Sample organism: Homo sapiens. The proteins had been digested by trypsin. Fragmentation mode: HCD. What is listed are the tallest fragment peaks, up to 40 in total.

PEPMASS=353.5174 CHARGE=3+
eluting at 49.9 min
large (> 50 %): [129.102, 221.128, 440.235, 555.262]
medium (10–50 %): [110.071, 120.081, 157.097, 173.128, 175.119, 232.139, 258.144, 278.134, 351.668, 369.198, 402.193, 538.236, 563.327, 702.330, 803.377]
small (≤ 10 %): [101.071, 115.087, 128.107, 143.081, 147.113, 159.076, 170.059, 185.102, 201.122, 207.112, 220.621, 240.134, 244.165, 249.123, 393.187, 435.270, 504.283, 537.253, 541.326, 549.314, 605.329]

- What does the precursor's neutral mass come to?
  M = (m/z − 1.00728) × 3 = 1057.530 Da.

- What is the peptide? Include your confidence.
    VGVTFN[Deamidated]AHGR (prob. 99%)

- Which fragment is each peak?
  y1 +R (175.119), y2 +G (232.139), y3 +H (369.198), y3^2 (185.102), y4 +A (440.235), y4^2 (220.621), y5 +N[Deamidated] (555.262), y5^2 (278.134), y6 +F (702.330), y6^2 (351.668), y7 +T (803.377), y7^2 (402.193), b2 +VG (157.097), b5 +VTF (504.283), y5-NH3 (538.236), y7-H2O^2 (393.187), a2 (129.102), int VT-CO (173.128), int VT (201.122), int TF-CO (221.128), int GVT-H2O (240.134), int TF (249.123), int GVT (258.144), imm H (110.071), imm F (120.081)